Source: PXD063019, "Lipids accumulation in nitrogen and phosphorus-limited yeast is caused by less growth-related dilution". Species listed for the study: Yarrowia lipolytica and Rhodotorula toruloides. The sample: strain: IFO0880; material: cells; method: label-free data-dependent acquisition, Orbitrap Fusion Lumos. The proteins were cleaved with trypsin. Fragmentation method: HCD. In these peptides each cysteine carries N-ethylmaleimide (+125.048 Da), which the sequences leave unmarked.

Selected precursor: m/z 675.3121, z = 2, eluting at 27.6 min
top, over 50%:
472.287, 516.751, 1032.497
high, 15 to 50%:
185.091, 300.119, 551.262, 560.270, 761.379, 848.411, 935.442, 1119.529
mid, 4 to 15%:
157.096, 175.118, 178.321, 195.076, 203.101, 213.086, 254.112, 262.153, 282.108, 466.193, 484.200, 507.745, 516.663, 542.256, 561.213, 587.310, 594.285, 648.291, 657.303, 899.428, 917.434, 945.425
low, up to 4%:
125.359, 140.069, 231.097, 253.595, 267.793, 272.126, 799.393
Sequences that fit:
  ETSPSSSSDPLSR (99%)
Modifications: none
Calculated monoisotopic mass: 1348.6107 Da
Error: -0.7 ppm
Order not shown by the fragments: E1-T2, P10-L11
What each peak is:
157.096  int. SP-CO
175.118  y(1)
185.091  int. SP
203.101  a(2)
213.086  b(2)-H2O
231.097  b(2)
254.112  int. SPS-H2O
262.153  y(2)
272.126  int. SPS
300.119  b(3)-H2O
472.287  y(4)
484.200  b(5)-H2O
507.745  y(10)-H2O^2
516.751  y(10)^2
551.262  y(11)-H2O^2
560.270  y(11)^2
561.213  int. PSSSSD
587.310  y(5)
761.379  y(7)
848.411  y(8)
917.434  y(9)-H2O
935.442  y(9)
1032.497  y(10)
1119.529  y(11)